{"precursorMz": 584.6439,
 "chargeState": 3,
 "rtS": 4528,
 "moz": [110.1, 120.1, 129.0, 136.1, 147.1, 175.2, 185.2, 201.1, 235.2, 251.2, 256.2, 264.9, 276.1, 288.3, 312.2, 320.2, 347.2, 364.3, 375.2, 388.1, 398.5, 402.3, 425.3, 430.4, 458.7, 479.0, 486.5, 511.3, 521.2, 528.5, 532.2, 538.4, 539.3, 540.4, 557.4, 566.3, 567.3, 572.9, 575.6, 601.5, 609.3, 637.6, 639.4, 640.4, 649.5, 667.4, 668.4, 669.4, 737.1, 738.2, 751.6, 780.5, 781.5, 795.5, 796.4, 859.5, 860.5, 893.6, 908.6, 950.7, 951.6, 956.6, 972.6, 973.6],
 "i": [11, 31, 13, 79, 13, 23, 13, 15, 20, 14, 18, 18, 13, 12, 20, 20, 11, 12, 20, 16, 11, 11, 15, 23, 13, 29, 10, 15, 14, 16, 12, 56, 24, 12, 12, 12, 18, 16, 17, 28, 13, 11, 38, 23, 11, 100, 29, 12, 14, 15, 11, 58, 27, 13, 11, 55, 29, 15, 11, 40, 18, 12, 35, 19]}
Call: HLLM[+15.9949]QYGLIEYVTR - secure
Precursor mass error: +1.3 ppm
Share of listed intensity explained: 57%
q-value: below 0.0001
Species: Toxoplasma gondii
Neutral mass: 1750.910 Da
Fragment annotation: immonium Y = 136.1, y1 = 175.2, b2 = 251.2, b4 2+ = 256.2, b5 2+ = 320.2, b3 = 364.3, y3 = 375.2, b7 2+ = 430.4, b4 = 511.3, y4 = 538.4, y4 isotope = 539.3, y9 2+ = 557.4, b5 = 639.4, y5 = 667.4, y5 isotope = 668.4, y12 2+ = 751.6, y6 = 780.5, y6 isotope = 781.5, b7 = 859.5, b7 isotope = 860.5, y7 = 893.6, y8 = 950.7, y8 isotope = 951.6, b8 = 972.6, b8 isotope = 973.6

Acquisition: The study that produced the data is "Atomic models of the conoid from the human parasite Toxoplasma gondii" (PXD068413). The biological source of the sample is Toxoplasma gondii. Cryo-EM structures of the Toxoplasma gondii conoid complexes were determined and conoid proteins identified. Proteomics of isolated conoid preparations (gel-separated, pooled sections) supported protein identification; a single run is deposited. The digesting enzyme was trypsin. Measured on Orbitrap Eclipse. Fragments were measured at unit resolution, so match them within 0.5 m/z.